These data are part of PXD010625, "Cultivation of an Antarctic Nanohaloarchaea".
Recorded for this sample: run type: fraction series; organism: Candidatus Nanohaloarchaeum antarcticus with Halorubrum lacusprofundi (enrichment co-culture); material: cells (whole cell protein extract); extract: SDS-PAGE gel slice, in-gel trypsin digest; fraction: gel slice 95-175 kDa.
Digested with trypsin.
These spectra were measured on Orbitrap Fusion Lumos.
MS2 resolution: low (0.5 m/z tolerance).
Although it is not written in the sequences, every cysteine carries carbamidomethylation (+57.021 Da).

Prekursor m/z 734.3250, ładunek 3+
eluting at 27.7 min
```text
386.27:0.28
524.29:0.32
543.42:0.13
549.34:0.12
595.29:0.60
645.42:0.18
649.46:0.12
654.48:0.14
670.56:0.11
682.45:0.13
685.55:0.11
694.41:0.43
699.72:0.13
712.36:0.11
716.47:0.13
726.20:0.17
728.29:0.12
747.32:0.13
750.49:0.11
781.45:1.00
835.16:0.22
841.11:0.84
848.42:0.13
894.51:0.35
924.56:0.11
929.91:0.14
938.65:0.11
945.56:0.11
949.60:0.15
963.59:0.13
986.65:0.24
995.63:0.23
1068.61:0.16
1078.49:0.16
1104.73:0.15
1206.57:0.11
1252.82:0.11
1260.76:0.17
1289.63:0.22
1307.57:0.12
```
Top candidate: ASGSSGNGETDDQTLSVAYEGR (0.99)
Elemental formula: C87H137N27O40; Monoisotopic mass: 2199.9516 Da; Mass error: +0.7 ppm; Explained intensity: 46%; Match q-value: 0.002; Order taken from the database: A1-E9, Y19-R22
Ion assignments:
```text
386.27:0.28 <none>
524.29:0.32 <y_4>
543.42:0.13 <none>
549.34:0.12 <none>
595.29:0.60 <y_5>
645.42:0.18 <b_14-H2O 2+>
649.46:0.12 <none>
654.48:0.14 <b_14 2+>
670.56:0.11 <none>
682.45:0.13 <none>
685.55:0.11 <none>
694.41:0.43 <y_6>
699.72:0.13 <none>
712.36:0.11 <none>
716.47:0.13 <none>
726.20:0.17 <none>
728.29:0.12 <none>
747.32:0.13 <b_9>
750.49:0.11 <none>
781.45:1.00 <y_7>
835.16:0.22 <none>
841.11:0.84 <none>
848.42:0.13 <b_10>
894.51:0.35 <y_8>
924.56:0.11 <none>
929.91:0.14 <none>
938.65:0.11 <none>
945.56:0.11 <none>
949.60:0.15 <none>
963.59:0.13 <none>
986.65:0.24 <none>
995.63:0.23 <y_9>
1068.61:0.16 <none>
1078.49:0.16 <b_12>
1104.73:0.15 <none>
1206.57:0.11 <b_13>
1252.82:0.11 <none>
1260.76:0.17 <none>
1289.63:0.22 <none>
1307.57:0.12 <b_14>
```